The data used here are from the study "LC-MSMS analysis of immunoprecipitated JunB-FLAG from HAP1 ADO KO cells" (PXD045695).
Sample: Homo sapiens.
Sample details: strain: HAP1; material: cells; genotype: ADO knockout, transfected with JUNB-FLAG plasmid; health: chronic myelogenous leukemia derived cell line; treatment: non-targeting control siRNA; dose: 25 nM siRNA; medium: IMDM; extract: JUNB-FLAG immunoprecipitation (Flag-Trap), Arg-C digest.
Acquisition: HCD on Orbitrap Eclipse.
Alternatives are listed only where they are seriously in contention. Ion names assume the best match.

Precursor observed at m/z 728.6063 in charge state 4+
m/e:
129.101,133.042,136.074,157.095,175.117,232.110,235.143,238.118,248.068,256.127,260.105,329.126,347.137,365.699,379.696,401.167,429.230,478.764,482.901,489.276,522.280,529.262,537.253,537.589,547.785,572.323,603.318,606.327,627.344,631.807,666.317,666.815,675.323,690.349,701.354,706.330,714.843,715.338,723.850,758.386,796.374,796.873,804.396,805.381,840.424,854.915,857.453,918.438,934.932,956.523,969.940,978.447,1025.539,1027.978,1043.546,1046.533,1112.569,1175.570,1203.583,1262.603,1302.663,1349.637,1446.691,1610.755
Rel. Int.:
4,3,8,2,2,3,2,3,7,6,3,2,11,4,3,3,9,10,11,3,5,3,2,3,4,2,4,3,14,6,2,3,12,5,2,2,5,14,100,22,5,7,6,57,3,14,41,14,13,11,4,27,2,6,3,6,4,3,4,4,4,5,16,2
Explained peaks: y1 +R 175.117, y4 +SLN 489.276, y5 +N 603.318, y6 +S 690.349, y7 +N 804.396, y8 +N 918.438, y9 +K 1046.533, y10 +E 1175.570, y11 +S 1262.603, y11²⁺ 631.807, y12 +S 1349.637, y12²⁺ 675.323, y13 +P 1446.691, y13²⁺ 723.850, y13³⁺ 482.901, y14²⁺ +Y 805.381, y14³⁺ 537.253, y15²⁺ +V 854.915, y16²⁺ +C[Carbamidomethyl] 934.932, y17²⁺ +S 978.447, y18²⁺ +V 1027.978, b2 +GV 157.095, b6 627.344, b7 +M 758.386, b7²⁺ 379.696, b8 +V 857.453, b8²⁺ 429.230, b9 +V 956.523, b9²⁺ 478.764, b10 +S 1043.546, b10²⁺ 522.280, b11 +C[Carbamidomethyl] 1203.583, b12 +V 1302.663, y12-H2O²⁺ 666.317, y12-NH3²⁺ 666.815, y13-H2O²⁺ 714.843, y13-NH3²⁺ 715.338, y14-H2O²⁺ 796.374, y14-NH3²⁺ 796.873, y17-NH3²⁺ 969.940, b5-NH3²⁺ 256.127, b8-NH3 840.424, b10-H2O 1025.539, a2 129.101, internal C[Carbamidomethyl]V-CO 232.110, internal SC[Carbamidomethyl] 248.068, internal C[Carbamidomethyl]V 260.105, internal VSC[Carbamidomethyl]-H2O 329.126, internal VSC[Carbamidomethyl] 347.137, internal PSSE 401.167, internal PSSEK 529.262, imm C(cam) 133.042, imm Y 136.074, y14³⁺ isotope 537.589
Candidate: GVEKNVMVVSC[Carbamidomethyl]VYPSSEKNNSNSLNR
Chance of being right: 99%
Formula: C120H199N37O43S2
Cleavages seen: 19 of 25
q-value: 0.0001
Protein match: Serine/threonine-protein phosphatase 4 regulatory subunit 2 (PPP4R2, Q9NY27)
Position in protein: 124-149
Taxon: Homo sapiens
Measured neutral mass: 2910.396 Da
Residues whose order the peaks leave open: G1-V2, E3-V6, S23-N25